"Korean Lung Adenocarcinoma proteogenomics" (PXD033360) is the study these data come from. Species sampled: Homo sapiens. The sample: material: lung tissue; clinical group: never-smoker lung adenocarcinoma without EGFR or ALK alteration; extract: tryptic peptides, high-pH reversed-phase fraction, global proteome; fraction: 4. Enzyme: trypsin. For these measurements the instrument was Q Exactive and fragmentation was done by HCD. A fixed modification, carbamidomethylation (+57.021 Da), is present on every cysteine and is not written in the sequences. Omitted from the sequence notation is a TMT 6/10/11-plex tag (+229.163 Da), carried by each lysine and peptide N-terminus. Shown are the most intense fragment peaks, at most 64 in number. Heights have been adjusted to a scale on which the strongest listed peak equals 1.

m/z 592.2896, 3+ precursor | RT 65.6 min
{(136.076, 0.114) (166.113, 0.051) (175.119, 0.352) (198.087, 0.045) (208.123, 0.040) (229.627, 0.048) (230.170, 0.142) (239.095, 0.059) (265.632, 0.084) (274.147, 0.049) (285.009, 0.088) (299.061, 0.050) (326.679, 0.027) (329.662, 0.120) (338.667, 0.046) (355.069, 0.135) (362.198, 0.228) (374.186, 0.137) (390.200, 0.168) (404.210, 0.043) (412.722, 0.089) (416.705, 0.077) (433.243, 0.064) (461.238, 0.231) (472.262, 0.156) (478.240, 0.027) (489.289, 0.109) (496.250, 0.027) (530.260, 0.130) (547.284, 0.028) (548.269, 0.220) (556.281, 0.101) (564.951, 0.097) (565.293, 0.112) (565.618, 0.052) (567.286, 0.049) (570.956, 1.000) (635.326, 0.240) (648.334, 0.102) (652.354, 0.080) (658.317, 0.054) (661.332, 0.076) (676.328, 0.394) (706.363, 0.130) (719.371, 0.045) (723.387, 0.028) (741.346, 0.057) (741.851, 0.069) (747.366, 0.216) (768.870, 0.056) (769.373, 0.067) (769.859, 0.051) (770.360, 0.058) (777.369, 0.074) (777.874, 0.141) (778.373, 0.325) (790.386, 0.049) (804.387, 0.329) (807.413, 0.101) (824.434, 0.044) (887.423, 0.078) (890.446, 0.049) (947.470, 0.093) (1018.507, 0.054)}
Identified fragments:
- y1, 175.119
- y2(2+), 166.113
- y4, 489.289
- y5, 652.354
- y5(2+), 326.679
- y6, 723.387
- y6(2+), 362.198
- y7, 824.434
- y7(2+), 412.722
- b1, 390.200
- b2, 461.238
- b3, 548.269
- b4, 676.328
- b5, 747.366
- b6, 804.387
- y3-NH3(2+), 208.123
- y4-NH3, 472.262
- y5-NH3, 635.326
- y6-NH3, 706.363
- y7-NH3, 807.413
- y7-NH3(2+), 404.210
- b3-H2O, 530.260
- b4-H2O, 658.317
- b7-CH4SO, 887.423
- a2, 433.243
- a4, 648.334
- a5, 719.371
- precursor-CH4SO(3+), 570.956
- internal YGTR, 478.240
- imm. Y, 136.076
- cleaved tag, 230.170
Peptide call: CASQAGM[Oxidation]TAYGTRR, very strong, 98%
Mods: oxidation on M7
Molecular formula: C68[13C]4H120N23[15N]O24S2
Calculated mass: 1773.8453 Da
Share of listed intensity explained: 66%
Cleavages seen: 12 of 13
Protein's organism: Homo sapiens
Measured neutral mass: 1773.847 Da
Order not shown by the fragments: G11-T12